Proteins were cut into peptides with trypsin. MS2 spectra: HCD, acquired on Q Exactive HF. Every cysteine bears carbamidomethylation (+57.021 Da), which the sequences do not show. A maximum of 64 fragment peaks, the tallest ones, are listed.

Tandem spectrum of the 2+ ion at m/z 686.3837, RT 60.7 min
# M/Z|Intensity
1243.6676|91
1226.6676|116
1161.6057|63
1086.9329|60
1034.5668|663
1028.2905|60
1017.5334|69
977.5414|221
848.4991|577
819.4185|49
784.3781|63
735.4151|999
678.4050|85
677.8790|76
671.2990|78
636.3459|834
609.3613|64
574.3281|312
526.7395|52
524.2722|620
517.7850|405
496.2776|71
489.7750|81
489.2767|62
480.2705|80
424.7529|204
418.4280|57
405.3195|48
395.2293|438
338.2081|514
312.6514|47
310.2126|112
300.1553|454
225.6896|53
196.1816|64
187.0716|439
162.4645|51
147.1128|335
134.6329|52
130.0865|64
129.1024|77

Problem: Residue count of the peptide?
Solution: It has 12 residues.

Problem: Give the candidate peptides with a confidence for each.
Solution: [Gln->pyro-Glu]-QLIGEIVGRFEK (prob. 0.99)

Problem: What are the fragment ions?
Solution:
y6 735.4151
y5 636.3459
y9 1034.5668
b5 524.2722
y7 848.4991
b3 338.2081
internal IGE 300.1553
internal GE 187.0716
b4 395.2293
y9++ 517.7850
y1 147.1128
y10++ 574.3281
y8 977.5414
y7++ 424.7529
a3 310.2126
y8-H2O++ 480.2705
y1-H2O 129.1024
precursor-NH3++ 677.8790
a5 496.2776
y9-NH3 1017.5334
y1-NH3 130.0865
y8++ 489.2767

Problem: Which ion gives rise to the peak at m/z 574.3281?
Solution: m/z 574.3281 is assigned as y10++, that is, the last 10 residues (IGEIVGRFEK), charge 2+.

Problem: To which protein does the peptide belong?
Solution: Nucleoside diphosphate kinase (ndk, P74494), residues 16 to 27.